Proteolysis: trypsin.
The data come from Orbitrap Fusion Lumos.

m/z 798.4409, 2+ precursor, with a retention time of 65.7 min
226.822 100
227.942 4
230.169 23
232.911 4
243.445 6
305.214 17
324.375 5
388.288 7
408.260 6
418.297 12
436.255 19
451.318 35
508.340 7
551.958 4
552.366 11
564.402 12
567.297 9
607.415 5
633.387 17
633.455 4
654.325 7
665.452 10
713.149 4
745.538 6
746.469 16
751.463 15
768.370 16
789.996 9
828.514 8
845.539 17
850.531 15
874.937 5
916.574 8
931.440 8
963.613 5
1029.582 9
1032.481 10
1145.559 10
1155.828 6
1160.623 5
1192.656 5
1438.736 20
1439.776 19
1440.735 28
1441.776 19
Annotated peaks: {"y1": 451.318, "y2": 564.402, "y3": 665.452, "y4": 828.514, "y6": 1029.582, "y7": 1160.623, "b1": 436.255, "b2": 567.297, "b3": 654.325, "b4": 768.370, "b5": 931.440, "b6": 1032.481, "b7": 1145.559, "a1": 408.260, "intact tag": 305.214}
Candidates:
- [+304.2071]-MMSNYTLK[+304.2071] [99%]
Mods: a TMTpro tag on the N-terminus and a TMTpro tag on K8 | Elemental formula: C58[13C]14H120N12[15N]4O19S2 | Error: -2.2 ppm | Bonds covered: 7 of 7 | Precursor neutral mass: 1594.867 Da | Residues whose order the peaks leave open: none